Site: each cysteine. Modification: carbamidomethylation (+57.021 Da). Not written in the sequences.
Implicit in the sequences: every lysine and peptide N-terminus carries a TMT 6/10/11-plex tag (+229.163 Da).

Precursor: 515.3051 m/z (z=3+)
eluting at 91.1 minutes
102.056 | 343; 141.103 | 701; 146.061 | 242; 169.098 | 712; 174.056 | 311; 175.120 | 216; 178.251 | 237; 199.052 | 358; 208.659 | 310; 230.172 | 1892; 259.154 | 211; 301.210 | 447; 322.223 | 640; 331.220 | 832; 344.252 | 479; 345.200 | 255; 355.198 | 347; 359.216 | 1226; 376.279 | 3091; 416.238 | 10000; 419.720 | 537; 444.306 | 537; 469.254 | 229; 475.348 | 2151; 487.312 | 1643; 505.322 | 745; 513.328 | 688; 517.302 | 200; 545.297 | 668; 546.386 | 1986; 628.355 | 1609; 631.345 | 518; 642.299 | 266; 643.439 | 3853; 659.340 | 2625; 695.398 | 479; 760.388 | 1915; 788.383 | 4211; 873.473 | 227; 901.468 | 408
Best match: EWNELPAVK
Confidence: secure
Chemical formula: C66[13C]8H116N14[15N]2O19
Monoisotopic mass: 1542.8812 Da
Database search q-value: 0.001
Protein match: 4Fe-4S ferredoxin iron-sulfur binding domain protein (Dhaf_4270, B8FUK5)
Order taken from the database: none
Labelled peaks: 102.056 -> imm E, 141.103 -> int(PA-CO), 169.098 -> int(PA), 230.172 -> cleaved tag, 322.223 -> y4^2+, 331.220 -> a1, 359.216 -> b1, 376.279 -> y1, 475.348 -> y2, 517.302 -> a2, 545.297 -> b2, 546.386 -> y3, 631.345 -> a3, 643.439 -> y4, 659.340 -> b3, 760.388 -> a4, 788.383 -> b4, 873.473 -> a5, 901.468 -> b5

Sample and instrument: The analysed material came from Desulfitobacterium hafniense DCB-2. Experimental condition: strain: DCB-2; material: cells; extract: OFF-Gel peptide fraction; fraction: 02. Proteins were cut into peptides with trypsin. Acquired on Orbitrap Fusion Lumos with HCD.